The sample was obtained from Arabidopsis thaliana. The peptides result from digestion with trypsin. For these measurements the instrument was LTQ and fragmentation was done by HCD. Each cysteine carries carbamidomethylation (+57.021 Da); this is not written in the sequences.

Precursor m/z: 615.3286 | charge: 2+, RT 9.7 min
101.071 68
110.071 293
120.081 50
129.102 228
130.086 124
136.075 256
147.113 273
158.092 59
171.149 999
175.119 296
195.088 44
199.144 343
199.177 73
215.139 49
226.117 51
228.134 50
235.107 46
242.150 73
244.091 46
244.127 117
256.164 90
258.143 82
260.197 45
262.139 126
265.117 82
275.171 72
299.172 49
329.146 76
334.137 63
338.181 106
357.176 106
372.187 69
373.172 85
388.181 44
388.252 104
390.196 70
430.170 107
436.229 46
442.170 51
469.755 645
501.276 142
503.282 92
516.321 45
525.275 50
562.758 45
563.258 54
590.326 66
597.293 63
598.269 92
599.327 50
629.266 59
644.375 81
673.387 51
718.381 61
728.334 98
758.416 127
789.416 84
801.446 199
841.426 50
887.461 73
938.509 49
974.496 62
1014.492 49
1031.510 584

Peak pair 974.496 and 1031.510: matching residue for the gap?
The separation is 57.014, consistent with glycine (G) at residue mass 57.021.

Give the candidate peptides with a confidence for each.
VVGSENGAQLQK [0.99]

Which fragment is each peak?
171.149 [a2]; 1031.510 [y10]; 199.144 [b2]; 147.113 [y1]; 129.102 [y1-H2O]; 758.416 [y7]; 130.086 [y1-NH3]; 244.127 [int(VGS)]; 388.252 [y3]; 256.164 [b3]; 373.172 [int(VGSE)]; 258.143 [y2-NH3]; 644.375 [y6]; 887.461 [y8]; 275.171 [y2]; 101.071 [imm. Q]; 974.496 [y9]; 226.117 [int(VGS-H2O)]; 1014.492 [y10-NH3]; 516.321 [y4]

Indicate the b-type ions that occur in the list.
b2 and b3.